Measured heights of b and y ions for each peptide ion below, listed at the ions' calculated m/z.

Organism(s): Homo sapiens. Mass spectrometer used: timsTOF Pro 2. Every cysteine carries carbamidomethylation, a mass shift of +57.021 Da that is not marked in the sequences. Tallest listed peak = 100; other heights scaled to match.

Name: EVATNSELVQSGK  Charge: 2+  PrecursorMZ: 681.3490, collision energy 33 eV
291.1663, 100.0 [y3] | 401.2031, 64.4 [b4]
419.2249, 69.3 [y4] | 515.2460, 47.5 [b5]
518.2933, 57.4 [y5] | 602.2780, 32.7 [b6]
631.3774, 65.3 [y6] | 731.3206, 45.6 [b7]
760.4199, 61.4 [y7] | 847.4520, 31.7 [y8]
943.4731, 44.6 [b9] | 961.4949, 49.5 [y9]
1062.5426, 77.2 [y10] | 1071.5317, 97.0 [b10]
1133.5797, 24.8 [y11] | 1232.6481, 27.7 [y12]

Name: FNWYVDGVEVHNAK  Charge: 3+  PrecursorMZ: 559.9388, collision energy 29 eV
332.1928, 49.0 [y3] | 427.2299, 85.3 [y8 2+]
448.1979, 47.1 [b3] | 469.2518, 100.0 [y4]
484.7434, 54.9 [y9 2+] | 534.2776, 61.8 [y10 2+]
568.3202, 52.0 [y5] | 611.2612, 62.7 [b4]
615.8093, 90.2 [y11 2+] | 697.3628, 81.4 [y6]
708.8489, 83.3 [y12 2+] | 796.4312, 19.6 [y7]
853.4526, 68.6 [y8] | 882.3781, 41.2 [b7]
968.4796, 99.0 [y9] | 1067.5480, 32.3 [y10]
1230.6113, 26.5 [y11]

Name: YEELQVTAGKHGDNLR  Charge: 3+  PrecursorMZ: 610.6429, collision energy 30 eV
293.1132, 31.9 [b2] | 422.1558, 63.1 [b3]
584.3151, 60.3 [y11 2+] | 648.3444, 60.3 [y12 2+]
663.2985, 14.9 [b5] | 704.8864, 34.7 [y13 2+]
769.4077, 100.0 [y14 2+] | 833.9290, 37.6 [y15 2+]

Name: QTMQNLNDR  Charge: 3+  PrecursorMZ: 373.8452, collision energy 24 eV
290.1459, 16.7 [y2] | 361.1540, 48.0 [b3]
404.1888, 100.0 [y3] | 517.2729, 67.3 [y4]
631.3158, 23.3 [y5] | 759.3744, 56.7 [y6]
890.4149, 14.0 [y7] | 991.4626, 15.3 [y8]

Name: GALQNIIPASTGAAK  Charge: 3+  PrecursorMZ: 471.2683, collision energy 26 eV
447.2562, 50.0 [y5] | 484.2514, 53.2 [b5]
534.2882, 62.9 [y6] | 597.3355, 41.1 [b6]
605.3253, 83.9 [y7] | 702.3781, 100.0 [y8]

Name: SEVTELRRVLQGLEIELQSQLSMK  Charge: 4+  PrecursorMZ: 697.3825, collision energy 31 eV
278.1533, 32.2 [y2] | 365.1853, 73.6 [y3]
467.7549, 95.4 [y8 2+] | 478.2694, 72.4 [y4]
684.8834, 68.9 [b12 2+] | 693.3600, 81.6 [y6]
741.4254, 36.8 [b13 2+] | 805.9467, 100.0 [b14 2+]
821.4186, 78.2 [y7] | 862.4887, 82.8 [b15 2+]
927.0100, 78.2 [b16 2+] | 934.5026, 80.5 [y8]
983.5520, 89.6 [b17 2+] | 1063.5452, 60.9 [y9]

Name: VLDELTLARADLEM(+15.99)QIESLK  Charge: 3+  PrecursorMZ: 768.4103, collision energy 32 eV
328.1867, 35.4 [b3] | 457.2293, 36.1 [b4]
497.2497, 53.1 [y8 2+] | 570.3134, 17.7 [b5]
655.8694, 17.0 [b12 2+] | 717.4141, 57.8 [y6]
720.3907, 75.5 [b13 2+] | 724.8743, 28.6 [y12 2+]
760.3929, 100.0 [y13 2+] | 816.9349, 63.3 [y14 2+]
855.4822, 24.5 [b8] | 867.4587, 69.4 [y15 2+]
924.0008, 81.0 [y16 2+] | 979.0010, 31.3 [b17 2+]
988.5221, 40.8 [y17 2+] | 993.4921, 7.5 [y8]
1046.0355, 91.2 [y18 2+] | 1102.5776, 68.7 [y19 2+]
1106.5762, 7.5 [y9]

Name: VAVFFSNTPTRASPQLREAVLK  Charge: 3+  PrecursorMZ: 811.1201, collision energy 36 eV
270.1812, 69.1 [b3] | 417.2496, 44.8 [b4]
564.3181, 50.5 [b5] | 570.8404, 100.0 [y10 2+]
651.3501, 40.2 [b6] | 684.4095, 50.5 [y12 2+]
783.4597, 34.6 [y14 2+] | 802.4150, 70.1 [b15 2+]
891.0051, 60.7 [y16 2+] | 934.5211, 91.6 [y17 2+]
1008.0552, 58.9 [y18 2+] | 1037.0475, 75.7 [b19 2+]
1053.6415, 42.1 [y9] | 1064.5411, 92.5 [b10]
1081.5895, 93.5 [y19 2+] | 1086.5817, 61.7 [b20 2+]
1131.1237, 66.4 [y20 2+] | 1140.6736, 11.2 [y10]
1143.1237, 21.5 [b21 2+] | 1166.6422, 68.2 [y21 2+]

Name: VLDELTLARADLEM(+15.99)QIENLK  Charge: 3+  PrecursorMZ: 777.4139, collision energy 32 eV
374.2398, 45.1 [y3] | 457.2293, 39.0 [b4]
503.2824, 51.2 [y4] | 567.2972, 33.5 [y9 2+]
570.3134, 100.0 [b5] | 599.3273, 56.7 [b11 2+]
616.3665, 29.3 [y5] | 671.3610, 39.6 [b6]
720.3907, 39.6 [b13 2+] | 738.3798, 67.7 [y12 2+]
744.4250, 28.7 [y6] | 773.8983, 95.1 [y13 2+]
784.4451, 31.7 [b7] | 793.9084, 48.2 [b14 2+]
830.4404, 24.4 [y14 2+] | 857.9376, 43.9 [b15 2+]
880.9642, 65.9 [y15 2+] | 891.4604, 37.2 [y7]
937.5062, 45.1 [y16 2+] | 1002.0275, 55.5 [y17 2+]
1011.5833, 21.9 [b9] | 1020.5031, 17.1 [y8]
1059.5410, 53.7 [y18 2+] | 1116.0830, 44.5 [y19 2+]
1133.5870, 33.5 [y9]

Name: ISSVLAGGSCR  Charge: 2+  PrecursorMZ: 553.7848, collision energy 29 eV
288.1554, 47.2 [b3] | 479.2031, 34.5 [y4]
500.3079, 37.3 [b5] | 536.2245, 61.3 [y5]
571.3450, 16.9 [b6] | 607.2617, 100.0 [y6]
720.3458, 83.8 [y7] | 819.4141, 18.3 [y8]
906.4462, 57.0 [y9] | 993.4782, 56.3 [y10]

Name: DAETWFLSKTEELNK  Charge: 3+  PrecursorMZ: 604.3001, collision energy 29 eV
261.1557, 32.9 [y2] | 474.7535, 56.2 [y8 2+]
604.8297, 23.3 [y10 2+] | 632.3250, 22.6 [y5]
697.8694, 93.8 [y11 2+] | 733.3727, 65.8 [y6]
748.3932, 67.1 [y12 2+] | 812.9145, 100.0 [y13 2+]
848.4330, 49.3 [y14 2+] | 861.4677, 28.8 [y7]
948.4996, 39.7 [y8] | 1061.5837, 27.4 [y9]

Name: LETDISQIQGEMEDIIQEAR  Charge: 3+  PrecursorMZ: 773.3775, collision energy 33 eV
375.1987, 35.5 [y3] | 459.2086, 49.1 [b4]
503.2572, 22.5 [y4] | 552.7713, 47.9 [y9 2+]
572.2926, 35.5 [b5] | 616.3413, 100.0 [y5]
659.3246, 45.0 [b6] | 709.8326, 50.3 [y12 2+]
729.4254, 39.1 [y6] | 766.3747, 49.1 [y13 2+]
787.3832, 28.4 [b7] | 830.4040, 5.9 [y14 2+]
844.4523, 83.4 [y7] | 873.9200, 27.8 [y15 2+]
900.4673, 47.3 [b8] | 930.4620, 58.6 [y16 2+]
973.4949, 33.7 [y8] | 1028.5259, 36.7 [b9]
1038.4993, 31.4 [y18 2+] | 1085.5474, 13.6 [b10]
1103.0206, 37.9 [y19 2+] | 1104.5354, 65.7 [y9]
1214.5900, 12.4 [b11] | 1290.5995, 13.0 [y11]

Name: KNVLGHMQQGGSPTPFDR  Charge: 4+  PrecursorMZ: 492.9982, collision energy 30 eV
437.2143, 21.0 [y3] | 454.7422, 61.3 [b8 2+]
455.2976, 29.0 [b4] | 512.3191, 62.9 [b5]
518.7715, 88.7 [b9 2+] | 534.2671, 100.0 [y4]
619.3090, 58.9 [b12 2+] | 635.3148, 37.9 [y5]
649.3780, 94.3 [b6] | 732.3675, 8.1 [y6]
780.4185, 63.7 [b7] | 908.4771, 29.0 [b8]
1150.5786, 54.1 [b11]

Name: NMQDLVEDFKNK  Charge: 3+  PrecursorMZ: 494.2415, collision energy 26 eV
261.1557, 11.9 [y2] | 374.1493, 19.6 [b3]
389.2507, 41.3 [y3] | 390.6980, 28.3 [y6 2+]
440.2322, 9.8 [y7 2+] | 489.1762, 30.4 [b4]
496.7742, 24.8 [y8 2+] | 536.3191, 47.2 [y4]
554.2877, 31.5 [y9 2+] | 602.2603, 25.9 [b5]
610.7844, 23.8 [b10 2+] | 618.3170, 37.8 [y10 2+]
651.3461, 40.6 [y5] | 683.8372, 41.3 [y11 2+]
701.3287, 24.5 [b6] | 780.3887, 100.0 [y6]
879.4570, 64.0 [y7] | 945.3982, 9.1 [b8]
992.5411, 22.4 [y8] | 1107.5681, 22.4 [y9]